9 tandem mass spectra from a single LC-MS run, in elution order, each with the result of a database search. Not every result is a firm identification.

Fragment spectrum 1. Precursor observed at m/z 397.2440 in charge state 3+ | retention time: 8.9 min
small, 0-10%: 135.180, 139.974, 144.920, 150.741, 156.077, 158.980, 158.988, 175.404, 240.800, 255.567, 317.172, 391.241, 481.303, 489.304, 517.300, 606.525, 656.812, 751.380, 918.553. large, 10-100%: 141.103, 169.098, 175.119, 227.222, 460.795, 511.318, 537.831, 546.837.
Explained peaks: no ion series assigned
Putative IDs: not identified

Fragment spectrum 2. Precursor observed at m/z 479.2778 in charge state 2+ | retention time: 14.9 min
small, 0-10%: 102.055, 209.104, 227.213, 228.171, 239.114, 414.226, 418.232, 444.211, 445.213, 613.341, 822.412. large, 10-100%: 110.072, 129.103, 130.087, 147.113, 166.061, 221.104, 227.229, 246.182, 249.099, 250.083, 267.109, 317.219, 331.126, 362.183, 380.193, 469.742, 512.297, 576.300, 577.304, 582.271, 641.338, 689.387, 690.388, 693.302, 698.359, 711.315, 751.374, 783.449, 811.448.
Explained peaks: {"y1": 147.113, "y3": 317.219, "b5": 512.297, "b6": 641.338, "b7": 698.359, "b8": 811.448, "y1-H2O": 129.103, "y1-NH3": 130.087, "a6": 613.341, "a8": 783.449, "immonium E": 102.055}
Putative IDs:
1) RQVGAEGLK (favoured)

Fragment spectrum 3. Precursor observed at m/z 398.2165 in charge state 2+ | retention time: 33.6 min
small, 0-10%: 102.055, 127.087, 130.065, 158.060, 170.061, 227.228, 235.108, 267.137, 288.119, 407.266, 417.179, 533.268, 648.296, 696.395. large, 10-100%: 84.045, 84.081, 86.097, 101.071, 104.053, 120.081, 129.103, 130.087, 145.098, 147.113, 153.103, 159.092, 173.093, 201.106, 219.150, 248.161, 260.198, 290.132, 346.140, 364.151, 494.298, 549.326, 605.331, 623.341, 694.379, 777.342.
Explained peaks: {"y1": 147.113, "y2": 260.198, "y3": 407.266, "y4": 494.298, "y5": 623.341, "y6": 694.379, "b2": 173.093, "y1-H2O": 129.103, "y1-NH3": 130.087, "y5-H2O": 605.331, "a2": 145.098, "int(SF)": 235.108, "int(AES)": 288.119, "int(ESF-H2O)": 346.140, "int(ESF)": 364.151, "immonium E-H2O": 84.045, "immonium K-NH3": 84.081, "immonium L/I": 86.097, "immonium E": 102.055, "immonium F": 120.081}
Putative IDs:
1) TAESFIK (secure)
Mods: none | Protein match: Macrophage-capping protein (scin, Q1LYK7)

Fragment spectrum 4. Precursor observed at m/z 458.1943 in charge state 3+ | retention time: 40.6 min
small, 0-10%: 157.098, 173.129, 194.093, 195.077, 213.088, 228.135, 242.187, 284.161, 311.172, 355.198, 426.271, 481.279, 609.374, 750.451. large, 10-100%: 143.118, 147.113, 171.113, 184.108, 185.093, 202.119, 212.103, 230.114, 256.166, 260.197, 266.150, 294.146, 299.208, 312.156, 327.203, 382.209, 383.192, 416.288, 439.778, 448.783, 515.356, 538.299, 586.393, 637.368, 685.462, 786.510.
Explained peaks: {"y1": 147.113}
Putative IDs:
1) MDQYFHQM[+15.9949]EK (uncertain)
2) M[+15.9949]DQYFHQMEK (outside chance)
Same sequence; the site is what is uncertain.

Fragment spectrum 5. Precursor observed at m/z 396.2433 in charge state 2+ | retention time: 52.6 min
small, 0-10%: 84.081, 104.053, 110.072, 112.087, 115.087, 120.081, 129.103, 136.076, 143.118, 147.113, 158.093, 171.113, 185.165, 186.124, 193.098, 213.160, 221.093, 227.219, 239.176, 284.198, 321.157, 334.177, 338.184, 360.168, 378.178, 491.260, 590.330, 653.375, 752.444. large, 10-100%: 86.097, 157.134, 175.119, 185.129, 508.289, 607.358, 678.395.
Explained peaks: {"y1": 175.119, "y2": 338.184, "y4": 508.289, "y5": 607.358, "y6": 678.395, "b2": 185.129, "b3": 284.198, "y1-NH3": 158.093, "y2-NH3": 321.157, "y3-NH3": 378.178, "y4-NH3": 491.260, "y5-NH3": 590.330, "a2": 157.134, "int(AV-CO)": 143.118, "int(AV)": 171.113, "int(VL-CO)": 185.165, "int(GY-CO)": 193.098, "int(VL)": 213.160, "int(GY)": 221.093, "int(LGY)": 334.177, "immonium L/I": 86.097, "immonium R-NH3": 112.087, "immonium Y": 136.076}
Putative IDs:
1) IAVLGYR (probable)
Mods: none

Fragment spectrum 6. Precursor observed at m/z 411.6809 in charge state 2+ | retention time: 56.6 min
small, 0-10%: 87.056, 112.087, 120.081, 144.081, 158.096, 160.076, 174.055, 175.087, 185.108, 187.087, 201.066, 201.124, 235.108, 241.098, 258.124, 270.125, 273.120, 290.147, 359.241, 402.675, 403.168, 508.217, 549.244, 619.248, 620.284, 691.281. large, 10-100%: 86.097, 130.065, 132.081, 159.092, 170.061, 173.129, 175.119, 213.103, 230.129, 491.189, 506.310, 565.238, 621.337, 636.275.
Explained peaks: no ion series assigned
Putative IDs: no confident match

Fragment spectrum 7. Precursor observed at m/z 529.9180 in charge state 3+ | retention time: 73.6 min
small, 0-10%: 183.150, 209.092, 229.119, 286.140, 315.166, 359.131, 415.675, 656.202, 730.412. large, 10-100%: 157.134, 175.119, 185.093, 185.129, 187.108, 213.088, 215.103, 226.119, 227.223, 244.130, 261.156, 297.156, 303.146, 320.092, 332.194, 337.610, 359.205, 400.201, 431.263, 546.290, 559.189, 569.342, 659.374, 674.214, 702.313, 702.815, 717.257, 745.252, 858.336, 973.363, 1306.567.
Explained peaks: no ion series assigned
Putative IDs: no reliable match

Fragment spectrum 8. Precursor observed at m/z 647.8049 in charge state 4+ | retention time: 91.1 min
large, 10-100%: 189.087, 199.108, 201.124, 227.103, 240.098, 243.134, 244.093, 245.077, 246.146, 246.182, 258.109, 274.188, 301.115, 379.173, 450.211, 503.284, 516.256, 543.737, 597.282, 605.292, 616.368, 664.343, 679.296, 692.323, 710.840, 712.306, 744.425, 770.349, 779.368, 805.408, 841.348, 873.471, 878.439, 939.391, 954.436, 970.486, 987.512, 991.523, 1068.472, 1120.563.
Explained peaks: no ion series assigned
Putative IDs: none found

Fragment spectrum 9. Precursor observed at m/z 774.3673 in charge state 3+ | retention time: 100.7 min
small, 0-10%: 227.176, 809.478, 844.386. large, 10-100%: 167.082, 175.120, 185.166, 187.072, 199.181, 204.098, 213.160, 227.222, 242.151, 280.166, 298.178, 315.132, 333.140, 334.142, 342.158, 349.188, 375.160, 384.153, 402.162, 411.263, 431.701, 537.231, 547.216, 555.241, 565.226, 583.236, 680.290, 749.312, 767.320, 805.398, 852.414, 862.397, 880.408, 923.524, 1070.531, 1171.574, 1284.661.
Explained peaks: no ion series assigned
Putative IDs: not identified

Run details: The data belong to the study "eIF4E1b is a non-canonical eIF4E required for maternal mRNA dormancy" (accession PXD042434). The sample originates from Danio rerio. The protein sample was treated with trypsin for digestion. The fragmentation method was HCD.